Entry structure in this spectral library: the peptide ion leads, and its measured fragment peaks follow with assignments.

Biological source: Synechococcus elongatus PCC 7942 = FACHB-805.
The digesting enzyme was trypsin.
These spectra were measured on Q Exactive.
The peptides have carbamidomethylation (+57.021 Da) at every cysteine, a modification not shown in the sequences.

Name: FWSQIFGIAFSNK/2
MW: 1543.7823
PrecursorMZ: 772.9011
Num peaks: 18
101.071 18 Imm-Q
120.081 100 Imm-F
129.102 23 y1-H2O
130.065 16
136.076 23
159.091 25 Imm-W
175.087 82
187.086 21
216.098 27 int SQ
244.129 18 y2-NH3
306.160 33 a2
334.155 20 b2
348.188 8 y3
447.706 8
495.255 13 y4
566.291 19 y5
736.398 17 y7
883.459 13 y8
ID confidence: 99%

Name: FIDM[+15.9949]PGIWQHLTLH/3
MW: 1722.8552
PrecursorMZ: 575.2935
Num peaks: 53
101.071 2 Imm-Q
102.055 2
103.055 4
110.072 18 Imm-H
120.081 100 Imm-F
127.087 1 int PG-CO
136.076 15
155.081 8 int PG
156.077 26 y1
159.092 12 Imm-W
165.055 2
171.076 4
175.119 8
182.045 15
182.081 5
192.102 5
199.180 3
203.103 2
212.103 2
221.128 3
229.118 2 int ID
231.097 1
233.165 49 a2
237.123 3
240.171 3
246.043 3
247.107 4
249.123 2
251.150 2 y2-H2O
261.160 14 b2
263.070 4 int DM[+15.9949]
268.165 2 int PGI
269.161 3 y2
344.171 2
361.198 2
370.209 3 y3
376.187 3 b3
440.225 4
452.204 2 int WQH
457.251 21
582.303 2 int PGIWQ
601.326 4 y10^2
620.351 2 y5
643.331 9
719.360 2 int PGIWQH
744.378 13
779.418 1
784.379 2
785.379 3
873.432 3
884.448 2
891.445 22
934.486 2 y7
ID confidence: 99%

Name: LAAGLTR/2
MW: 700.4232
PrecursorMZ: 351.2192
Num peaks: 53
101.071 18 int AG-CO
110.071 3
112.087 5 Imm-R-NH3
115.087 4
116.071 6
129.066 3 int AG
129.102 6
130.086 3
132.081 4
136.076 23
144.077 4
147.113 4
156.077 3
157.133 48 a2
158.092 12 y1-NH3
159.091 21
170.060 18
175.119 63 y1
183.076 6
185.128 20 b2
186.123 8
187.086 3
187.144 2 int LT-CO
196.144 7
197.128 9 int LT-H2O
200.103 26 int AAG
204.113 3
214.154 6
215.139 5 int LT
224.139 3
235.143 4
237.123 1
242.149 3 int AGL
250.153 15 y5-H2O^2
258.144 4
259.140 21 y2-NH3
273.119 2
276.167 21 y2
313.186 7 b4
326.171 4
372.224 8 y3-NH3
387.198 12
389.250 33 y3
439.229 3
448.078 2
482.271 3
498.230 6
499.298 12 y5-H2O
500.281 16 y5-NH3
517.309 63 y5
553.308 4
571.319 8 y6-NH3
588.346 100 y6
ID confidence: 95%